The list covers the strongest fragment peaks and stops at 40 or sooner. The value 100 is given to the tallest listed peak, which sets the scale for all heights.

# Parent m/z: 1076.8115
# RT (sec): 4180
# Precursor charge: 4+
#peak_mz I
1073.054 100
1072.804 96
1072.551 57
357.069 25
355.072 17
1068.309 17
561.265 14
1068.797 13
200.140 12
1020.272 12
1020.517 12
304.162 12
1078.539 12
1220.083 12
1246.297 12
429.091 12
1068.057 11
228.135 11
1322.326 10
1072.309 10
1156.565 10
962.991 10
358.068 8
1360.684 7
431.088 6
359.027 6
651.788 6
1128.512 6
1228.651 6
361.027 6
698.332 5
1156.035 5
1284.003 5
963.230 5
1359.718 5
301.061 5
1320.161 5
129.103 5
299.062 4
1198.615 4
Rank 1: QVIDLGSGKGYLSSFLSLKYGLKVYGIDSSNTNTHGAEER
Probability correct: 60%
Lower-ranked matches: something else (40%)
Measured neutral mass: 4303.217 Da
What each peak is: 200.140 = a2+, 228.135 = b2+, 304.162 = y2+, 561.265 = y5+, 651.788 = y12++, 698.332 = y6+, 1072.309 = prec-H2O++++, 1072.551 = prec-NH3++++, 1072.804 = prec-NH3++++ iso1, 1073.054 = prec-NH3++++ iso2, 1128.512 = y10+, 1156.035 = y21++, 1220.083 = y22++, 1320.161 = y24++

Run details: Species sampled: Homo sapiens. The proteins were cleaved with trypsin. Fragmentation mode: HCD.